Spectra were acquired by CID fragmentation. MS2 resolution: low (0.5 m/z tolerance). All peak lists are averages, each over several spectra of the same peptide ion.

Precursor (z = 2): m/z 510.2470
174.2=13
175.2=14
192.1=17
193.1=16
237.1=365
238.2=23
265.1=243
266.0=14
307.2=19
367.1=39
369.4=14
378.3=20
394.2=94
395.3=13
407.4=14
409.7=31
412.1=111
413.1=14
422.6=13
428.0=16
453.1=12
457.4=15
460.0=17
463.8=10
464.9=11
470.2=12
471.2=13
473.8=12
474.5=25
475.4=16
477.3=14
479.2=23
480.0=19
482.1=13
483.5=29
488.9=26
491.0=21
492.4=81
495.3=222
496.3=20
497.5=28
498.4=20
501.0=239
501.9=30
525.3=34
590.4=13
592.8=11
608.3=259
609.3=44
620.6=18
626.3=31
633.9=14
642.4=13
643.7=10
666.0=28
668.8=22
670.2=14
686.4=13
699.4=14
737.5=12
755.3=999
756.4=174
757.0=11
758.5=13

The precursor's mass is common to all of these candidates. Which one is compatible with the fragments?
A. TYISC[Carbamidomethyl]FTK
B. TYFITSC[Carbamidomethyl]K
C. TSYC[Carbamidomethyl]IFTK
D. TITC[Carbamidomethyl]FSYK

TYFITSC[Carbamidomethyl]K, candidate B.

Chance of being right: 99%
What each peak is: 237.1 a2 | 265.1 b2 | 378.3 y6^2 | 394.2 y3 or b3-18 | 412.1 b3 | 413.1 b3 M+1 | 495.3 y4 | 496.3 y4 M+1 | 501.0 precursor-18^2 | 525.3 b4 | 608.3 y5 | 626.3 b5 | 755.3 y6 | 756.4 y6 M+1